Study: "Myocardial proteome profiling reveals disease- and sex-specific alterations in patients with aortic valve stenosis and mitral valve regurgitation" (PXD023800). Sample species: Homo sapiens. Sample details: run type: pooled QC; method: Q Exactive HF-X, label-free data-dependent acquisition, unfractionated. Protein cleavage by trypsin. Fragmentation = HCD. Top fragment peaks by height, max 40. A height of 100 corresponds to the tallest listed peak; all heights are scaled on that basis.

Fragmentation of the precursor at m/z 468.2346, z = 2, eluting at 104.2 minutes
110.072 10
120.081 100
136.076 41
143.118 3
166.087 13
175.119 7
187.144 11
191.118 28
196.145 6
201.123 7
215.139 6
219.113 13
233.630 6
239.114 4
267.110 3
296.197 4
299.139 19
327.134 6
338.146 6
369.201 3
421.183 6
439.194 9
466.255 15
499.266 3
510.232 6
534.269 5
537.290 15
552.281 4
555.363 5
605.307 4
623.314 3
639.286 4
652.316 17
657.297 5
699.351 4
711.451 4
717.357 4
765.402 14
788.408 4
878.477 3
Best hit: FAAEHTIF
Chance of being right: 75%
Precursor neutral mass: 934.455 Da
Interpreted peaks: H immonium (110.072), F immonium (120.081), y1 (166.087), int TI-CO (187.144), a2 (191.118), int TI (215.139), b2 (219.113), int HT (239.114), int EH (267.110), int AEH (338.146), int AEHT (439.194), y4-H2O (499.266), b6-H2O (639.286), b6 (657.297), y6-H2O (699.351), y6 (717.357)